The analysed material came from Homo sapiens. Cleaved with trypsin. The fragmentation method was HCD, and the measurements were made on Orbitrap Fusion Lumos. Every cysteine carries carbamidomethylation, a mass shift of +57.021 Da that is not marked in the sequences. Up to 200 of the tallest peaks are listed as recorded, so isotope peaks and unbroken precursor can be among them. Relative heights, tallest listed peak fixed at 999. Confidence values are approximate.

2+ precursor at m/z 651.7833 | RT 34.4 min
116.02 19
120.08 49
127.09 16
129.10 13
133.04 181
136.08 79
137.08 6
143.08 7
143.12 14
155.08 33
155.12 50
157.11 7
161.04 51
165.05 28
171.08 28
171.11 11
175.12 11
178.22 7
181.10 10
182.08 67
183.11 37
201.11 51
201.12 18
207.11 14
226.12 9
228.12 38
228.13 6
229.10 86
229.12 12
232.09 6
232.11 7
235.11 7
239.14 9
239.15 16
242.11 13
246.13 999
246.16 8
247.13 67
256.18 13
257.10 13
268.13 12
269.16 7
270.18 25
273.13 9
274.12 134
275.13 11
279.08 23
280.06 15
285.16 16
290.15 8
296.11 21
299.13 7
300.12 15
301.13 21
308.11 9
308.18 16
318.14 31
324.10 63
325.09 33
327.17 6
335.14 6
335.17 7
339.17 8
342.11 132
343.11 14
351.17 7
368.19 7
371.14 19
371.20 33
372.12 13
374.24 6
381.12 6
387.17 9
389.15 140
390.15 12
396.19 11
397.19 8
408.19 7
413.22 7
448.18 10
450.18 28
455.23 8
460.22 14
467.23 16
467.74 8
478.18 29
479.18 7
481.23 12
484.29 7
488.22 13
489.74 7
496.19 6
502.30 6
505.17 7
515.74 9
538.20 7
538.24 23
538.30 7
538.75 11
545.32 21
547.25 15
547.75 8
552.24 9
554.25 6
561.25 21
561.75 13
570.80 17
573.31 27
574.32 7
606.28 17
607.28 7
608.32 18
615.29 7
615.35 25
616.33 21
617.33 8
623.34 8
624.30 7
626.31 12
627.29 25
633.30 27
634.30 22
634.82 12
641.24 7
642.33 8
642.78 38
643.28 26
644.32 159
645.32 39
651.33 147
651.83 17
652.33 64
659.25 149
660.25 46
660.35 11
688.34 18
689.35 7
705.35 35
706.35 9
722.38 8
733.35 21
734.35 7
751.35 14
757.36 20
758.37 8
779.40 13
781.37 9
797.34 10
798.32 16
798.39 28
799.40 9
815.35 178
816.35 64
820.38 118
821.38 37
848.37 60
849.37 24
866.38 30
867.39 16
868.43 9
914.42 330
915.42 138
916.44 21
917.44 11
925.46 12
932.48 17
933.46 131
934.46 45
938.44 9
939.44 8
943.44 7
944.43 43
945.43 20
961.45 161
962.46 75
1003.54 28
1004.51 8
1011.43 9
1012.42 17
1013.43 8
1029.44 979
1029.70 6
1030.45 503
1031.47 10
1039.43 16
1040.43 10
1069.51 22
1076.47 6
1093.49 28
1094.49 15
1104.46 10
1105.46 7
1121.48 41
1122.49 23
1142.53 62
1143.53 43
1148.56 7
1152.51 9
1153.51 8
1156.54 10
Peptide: CIDVRPGYCY
Assignment confidence: near certain, 99%
Modified residues: only the fixed ones; Molecular formula: C56H83N15O17S2; Calculated mass: 1301.5533 Da; Error: -0.9 ppm; Matched intensity: 71%; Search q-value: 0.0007; Protein: Fibrillin-1 (FBN1, P35555); Order not shown by the fragments: P6-G7
What each peak is: 246.13 = a2 | 1029.44 = y8 | 1030.45 = y8 M+1 | 914.42 = y7 | 133.04 = a1 | 815.35 = y6 | 961.45 = b8 | 644.32 = b5 | 659.25 = y5 | 389.15 = b3 | 915.42 = y7 M+1 | 274.12 = b2 | 342.11 = y2 | 933.46 = a8 | 136.08 = Imm-Y | 962.46 = b8 M+1 | 182.08 = y1 | 247.13 = a2 M+1 | 816.35 = y6 M+1 | 324.10 = y2-H2O | 1142.53 = y9 | 660.25 = y5 M+1 | 934.46 = a8 M+1 | 944.43 = b8-NH3 | 1143.53 = y9 M+1 | 1121.48 = b9 | 645.32 = b5 M+1 | 642.78 = parent-H2O^2+ | 155.08 = internal PG | 371.20 = internal DVR | 318.14 = internal PGY | 478.18 = internal PGYC | 1093.49 = a9 | 798.39 = b7 | 643.28 = parent-H2O^2+ M+1 | 627.29 = b5-NH3 | 1122.49 = b9 M+1 | 616.33 = a5 | 561.25 = b9^2+ | 945.43 = b8-NH3 M+1 | 371.14 = b3-H2O | 201.12 = internal ID-CO | 1012.42 = y8-NH3 | 127.09 = internal PG-CO | 798.32 = y6-NH3 | 1094.49 = a9 M+1 | 343.11 = y2 M+1 | 460.22 = a4 | 488.22 = b4 | 561.75 = b9^2+ M+1 | 256.18 = internal VR | 390.15 = b3 M+1 | 626.31 = b5-H2O | 481.23 = b8^2+ | 229.12 = internal ID | 275.13 = b2 M+1 | 1104.46 = b9-NH3 | 781.37 = b7-NH3 | 799.40 = b7 M+1 | 552.24 = b9-H2O^2+ | 1011.43 = y8-H2O | 617.33 = a5 M+1 | 1013.43 = y8-NH3 M+1 | 943.44 = b8-H2O | 479.18 = internal PGYC M+1 | 1105.46 = b9-NH3 M+1 | 505.17 = y3 | 484.29 = internal IDVR | 381.12 = internal GYC | 137.08 = Imm-Y M+1